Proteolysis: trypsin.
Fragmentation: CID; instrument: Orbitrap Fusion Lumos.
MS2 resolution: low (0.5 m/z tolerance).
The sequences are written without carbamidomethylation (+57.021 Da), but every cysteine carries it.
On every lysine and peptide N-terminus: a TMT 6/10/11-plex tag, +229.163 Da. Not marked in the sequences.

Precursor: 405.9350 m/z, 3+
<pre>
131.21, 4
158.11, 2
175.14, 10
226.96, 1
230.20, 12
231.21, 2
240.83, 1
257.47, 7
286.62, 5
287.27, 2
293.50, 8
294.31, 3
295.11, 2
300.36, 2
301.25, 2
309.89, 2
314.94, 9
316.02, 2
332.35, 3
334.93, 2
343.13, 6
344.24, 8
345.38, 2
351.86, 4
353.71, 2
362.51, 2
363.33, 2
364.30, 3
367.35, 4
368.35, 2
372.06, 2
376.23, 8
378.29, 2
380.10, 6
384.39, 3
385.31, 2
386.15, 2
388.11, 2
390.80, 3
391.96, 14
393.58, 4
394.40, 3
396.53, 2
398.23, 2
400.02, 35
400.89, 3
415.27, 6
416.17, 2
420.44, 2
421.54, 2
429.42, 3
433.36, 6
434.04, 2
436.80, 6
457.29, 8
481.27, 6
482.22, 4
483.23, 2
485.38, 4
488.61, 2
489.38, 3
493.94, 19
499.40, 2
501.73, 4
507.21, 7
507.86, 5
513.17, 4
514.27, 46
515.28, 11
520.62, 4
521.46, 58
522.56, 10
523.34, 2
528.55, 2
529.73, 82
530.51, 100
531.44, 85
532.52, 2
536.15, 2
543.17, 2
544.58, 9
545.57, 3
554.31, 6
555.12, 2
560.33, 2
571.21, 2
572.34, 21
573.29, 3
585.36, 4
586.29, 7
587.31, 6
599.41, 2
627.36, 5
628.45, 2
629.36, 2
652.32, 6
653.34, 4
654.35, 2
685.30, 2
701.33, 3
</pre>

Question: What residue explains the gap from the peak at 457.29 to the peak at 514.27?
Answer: For a gap of 56.98, the match is glycine (G), with residue mass 57.02.

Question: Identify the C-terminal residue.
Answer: Arginine (R).

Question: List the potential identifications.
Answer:
- NLGIGKR, near certain

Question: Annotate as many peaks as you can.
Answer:
  175.14 y1
  344.24 b1
  400.02 precursor-H2O^3
  457.29 b2
  514.27 b3
  515.28 b3 13C
  521.46 b6^2
  572.34 y3-NH3
  573.29 y3-NH3 13C
  627.36 b4
  628.45 b4 13C

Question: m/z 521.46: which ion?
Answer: Identity of m/z 521.46: b6^2 - the first 6 residues (NLGIGK), charge 2+.